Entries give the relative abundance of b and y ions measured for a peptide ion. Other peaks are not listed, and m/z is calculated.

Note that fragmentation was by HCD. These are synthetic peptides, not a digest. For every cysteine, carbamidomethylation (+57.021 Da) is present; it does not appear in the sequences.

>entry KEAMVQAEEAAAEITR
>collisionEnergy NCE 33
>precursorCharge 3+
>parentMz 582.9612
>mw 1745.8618
|| Mass || height || ion ||
|| 175.119 || 73 || y1 ||
|| 258.145 || 8 || b2 ||
|| 276.167 || 17 || y2 ||
|| 295.169 || 5 || y5++ ||
|| 329.182 || 6 || b3 ||
|| 330.687 || 3 || y6++ ||
|| 344.178 || 19 || b6++ ||
|| 379.697 || 12 || b7++ ||
|| 389.251 || 49 || y3 ||
|| 444.218 || 9 || b8++ ||
|| 460.222 || 27 || b4 ||
|| 508.740 || 10 || b9++ ||
|| 518.293 || 59 || y4 ||
|| 544.258 || 5 || b10++ ||
|| 559.291 || 43 || b5 ||
|| 589.330 || 100 || y5 ||
|| 660.367 || 99 || y6 ||
|| 687.349 || 38 || b6 ||
|| 731.405 || 70 || y7 ||
|| 758.387 || 28 || b7 ||
|| 860.447 || 43 || y8 ||
|| 887.429 || 26 || b8 ||
|| 989.490 || 15 || y9 ||
|| 1016.472 || 15 || b9 ||
|| 1060.527 || 11 || y10 ||
|| 1087.509 || 5 || b10 ||

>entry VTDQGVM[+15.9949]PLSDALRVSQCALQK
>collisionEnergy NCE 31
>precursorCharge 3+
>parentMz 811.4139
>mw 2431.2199
|| Mass || height || ion ||
|| 147.113 || 25 || y1 ||
|| 201.123 || 34 || b2 ||
|| 275.171 || 11 || y2 ||
|| 388.255 || 4 || y3 ||
|| 444.209 || 8 || b4 ||
|| 501.230 || 9 || b5 ||
|| 694.869 || 6 || y12++ ||
|| 738.385 || 11 || y13++ ||
|| 843.454 || 100 || y15++ ||
|| 907.459 || 5 || b17++ ||
|| 916.971 || 54 || y16++ ||
|| 966.506 || 16 || y17++ ||
|| 995.016 || 38 || y18++ ||
|| 1059.046 || 6 || y19++ ||
|| 1089.583 || 5 || y9 ||
|| 1116.559 || 10 || y20++ ||

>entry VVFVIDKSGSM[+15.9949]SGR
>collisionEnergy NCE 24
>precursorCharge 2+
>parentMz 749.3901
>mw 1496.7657
|| Mass || height || ion ||
|| 175.119 || 3 || y1 ||
|| 199.144 || 20 || b2 ||
|| 232.140 || 3 || y2 ||
|| 319.172 || 3 || y3 ||
|| 346.213 || 52 || b3 ||
|| 413.198 || 4 || y8++ ||
|| 445.281 || 42 || b4 ||
|| 466.208 || 2 || y4 ||
|| 470.711 || 3 || y9++ ||
|| 527.253 || 10 || y10++ ||
|| 553.240 || 4 || y5 ||
|| 558.365 || 13 || b5 ||
|| 576.788 || 28 || y11++ ||
|| 610.261 || 19 || y6 ||
|| 650.322 || 100 || y12++ ||
|| 673.392 || 17 || b6 ||
|| 697.293 || 46 || y7 ||
|| 699.856 || 12 || y13++ ||
|| 801.487 || 7 || b7 ||
|| 825.388 || 35 || y8 ||
|| 888.519 || 8 || b8 ||
|| 940.415 || 44 || y9 ||
|| 1053.499 || 44 || y10 ||
|| 1152.568 || 10 || y11 ||
|| 1299.636 || 10 || y12 ||

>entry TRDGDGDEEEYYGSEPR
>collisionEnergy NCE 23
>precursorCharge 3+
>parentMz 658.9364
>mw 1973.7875
|| Mass || height || ion ||
|| 272.172 || 18 || y2 ||
|| 354.669 || 20 || y6++ ||
|| 436.201 || 8 || y7++ ||
|| 488.186 || 13 || b9++ ||
|| 488.246 || 14 || y4 ||
|| 545.268 || 100 || y5 ||
|| 552.707 || 38 || b10++ ||
|| 602.253 || 10 || b6 ||
|| 634.239 || 30 || b11++ ||
|| 708.331 || 79 || y6 ||
|| 715.771 || 11 || b12++ ||
|| 717.280 || 12 || b7 ||
|| 846.322 || 17 || b8 ||
|| 871.394 || 30 || y7 ||
|| 975.365 || 14 || b9 ||
|| 1104.408 || 33 || b10 ||
|| 1267.471 || 19 || b11 ||

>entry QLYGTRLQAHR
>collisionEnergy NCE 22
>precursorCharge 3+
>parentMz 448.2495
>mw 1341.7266
|| Mass || height || ion ||
|| 175.119 || 5 || y1 ||
|| 242.150 || 7 || b2 ||
|| 312.178 || 1 || y2 ||
|| 360.195 || 3 || b6++ ||
|| 383.215 || 4 || y3 ||
|| 390.733 || 7 || y6++ ||
|| 405.213 || 1 || b3 ||
|| 441.257 || 12 || y7++ ||
|| 469.768 || 83 || y8++ ||
|| 511.274 || 2 || y4 ||
|| 551.299 || 100 || y9++ ||
|| 584.815 || 1 || b10++ ||
|| 607.841 || 10 || y10++ ||

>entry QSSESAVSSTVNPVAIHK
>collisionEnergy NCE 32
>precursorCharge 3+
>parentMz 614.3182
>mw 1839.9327
|| Mass || height || ion ||
|| 147.113 || 13 || y1 ||
|| 216.098 || 11 || b2 ||
|| 284.172 || 43 || y2 ||
|| 303.130 || 2 || b3 ||
|| 332.711 || 21 || y6++ ||
|| 389.732 || 14 || y7++ ||
|| 397.256 || 14 || y3 ||
|| 432.173 || 1 || b4 ||
|| 439.266 || 4 || y8++ ||
|| 468.293 || 24 || y4 ||
|| 489.790 || 2 || y9++ ||
|| 519.205 || 4 || b5 ||
|| 533.306 || 4 || y10++ ||
|| 567.361 || 10 || y5 ||
|| 576.822 || 11 || y11++ ||
|| 590.242 || 18 || b6 ||
|| 661.875 || 2 || y13++ ||
|| 664.414 || 100 || y6 ||
|| 689.310 || 15 || b7 ||
|| 705.391 || 5 || y14++ ||
|| 776.342 || 4 || b8 ||
|| 778.457 || 75 || y7 ||
|| 877.525 || 24 || y8 ||
|| 964.422 || 1 || b10 ||
|| 978.573 || 11 || y9 ||
|| 1065.605 || 11 || y10 ||
|| 1152.637 || 17 || y11 ||
|| 1177.533 || 1 || b12 ||
|| 1251.706 || 2 || y12 ||

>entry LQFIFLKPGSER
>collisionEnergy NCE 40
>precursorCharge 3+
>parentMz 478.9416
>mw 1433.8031
|| Mass || height || ion ||
|| 175.119 || 20 || y1 ||
|| 242.150 || 18 || b2 ||
|| 273.138 || 7 || y5++ ||
|| 337.185 || 9 || y6++ ||
|| 389.218 || 8 || b3 ||
|| 391.194 || 2 || y3 ||
|| 448.215 || 7 || y4 ||
|| 467.261 || 4 || y8++ ||
|| 523.803 || 4 || y9++ ||
|| 545.268 || 100 || y5 ||
|| 597.338 || 2 || y10++ ||
|| 673.363 || 21 || y6 ||
|| 786.447 || 18 || y7 ||
|| 933.515 || 23 || y8 ||
|| 1046.599 || 3 || y9 ||

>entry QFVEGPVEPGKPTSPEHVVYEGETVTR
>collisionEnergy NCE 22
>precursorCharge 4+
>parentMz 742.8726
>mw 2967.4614
|| Mass || height || ion ||
|| 175.119 || 5 || y1 ||
|| 276.134 || 14 || b2 ||
|| 375.203 || 12 || b3 ||
|| 504.245 || 7 || b4 ||
|| 576.798 || 4 || y10++ ||
|| 600.964 || 15 || y16+++ ||
|| 633.330 || 8 || b12++ ||
|| 639.323 || 11 || b18+++ ||
|| 645.328 || 6 || y11++ ||
|| 658.320 || 6 || b6 ||
|| 662.347 || 12 || y6 ||
|| 672.346 || 20 || b19+++ ||
|| 695.020 || 45 || y19+++ ||
|| 727.370 || 10 || b14++ ||
|| 738.034 || 21 || y20+++ ||
|| 758.376 || 10 || y13++ ||
|| 791.389 || 10 || y7 ||
|| 803.408 || 36 || y22+++ ||
|| 822.415 || 100 || y23+++ ||
|| 865.419 || 76 || b24+++ ||
|| 865.429 || 76 || y24+++ ||
|| 886.430 || 7 || b8 ||
|| 898.452 || 50 || y25+++ ||
|| 900.942 || 27 || y16++ ||
|| 954.453 || 18 || y8 ||
|| 1008.015 || 7 || b19++ ||
|| 1042.026 || 8 || y19++ ||
|| 1053.521 || 15 || y9 ||

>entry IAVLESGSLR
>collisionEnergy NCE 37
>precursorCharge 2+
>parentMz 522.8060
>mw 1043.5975
|| Mass || height || ion ||
|| 175.119 || 14 || y1 ||
|| 185.128 || 94 || b2 ||
|| 284.197 || 28 || b3 ||
|| 288.203 || 2 || y2 ||
|| 375.235 || 2 || y3 ||
|| 381.211 || 1 || y7++ ||
|| 397.281 || 1 || b4 ||
|| 432.257 || 13 || y4 ||
|| 519.289 || 61 || y5 ||
|| 648.331 || 93 || y6 ||
|| 761.415 || 100 || y7 ||
|| 860.484 || 62 || y8 ||
|| 931.521 || 36 || y9 ||

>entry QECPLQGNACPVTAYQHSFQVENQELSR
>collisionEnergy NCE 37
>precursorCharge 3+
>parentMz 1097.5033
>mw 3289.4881
|| Mass || height || ion ||
|| 175.119 || 41 || y1 ||
|| 258.108 || 53 || b2 ||
|| 375.235 || 29 || y3 ||
|| 418.139 || 67 || b3 ||
|| 504.278 || 33 || y4 ||
|| 746.379 || 45 || y6 ||
|| 875.422 || 42 || y7 ||
|| 968.961 || 18 || y16++ ||
|| 974.490 || 26 || y8 ||
|| 1102.549 || 41 || y9 ||
|| 1249.617 || 40 || y10 ||
|| 1336.649 || 100 || y11 ||
|| 1473.708 || 64 || y12 ||
|| 1764.830 || 28 || y14 ||
|| 1936.915 || 20 || y16 ||

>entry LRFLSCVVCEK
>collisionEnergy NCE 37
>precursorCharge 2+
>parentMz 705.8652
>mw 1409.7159
|| Mass || height || ion ||
|| 147.113 || 55 || y1 ||
|| 270.192 || 13 || b2 ||
|| 276.155 || 27 || y2 ||
|| 309.192 || 2 || b5++ ||
|| 389.207 || 10 || b6++ ||
|| 417.261 || 6 || b3 ||
|| 436.186 || 99 || y3 ||
|| 438.742 || 7 || b7++ ||
|| 488.276 || 2 || b8++ ||
|| 530.345 || 14 || b4 ||
|| 535.254 || 28 || y4 ||
|| 617.377 || 18 || b5 ||
|| 649.323 || 2 || y10++ ||
|| 777.408 || 83 || b6 ||
|| 794.354 || 4 || y6 ||
|| 876.476 || 100 || b7 ||
|| 881.386 || 10 || y7 ||
|| 975.544 || 65 || b8 ||
|| 994.470 || 4 || y8 ||
|| 1135.575 || 16 || b9 ||
|| 1141.538 || 7 || y9 ||
|| 1264.618 || 15 || b10 ||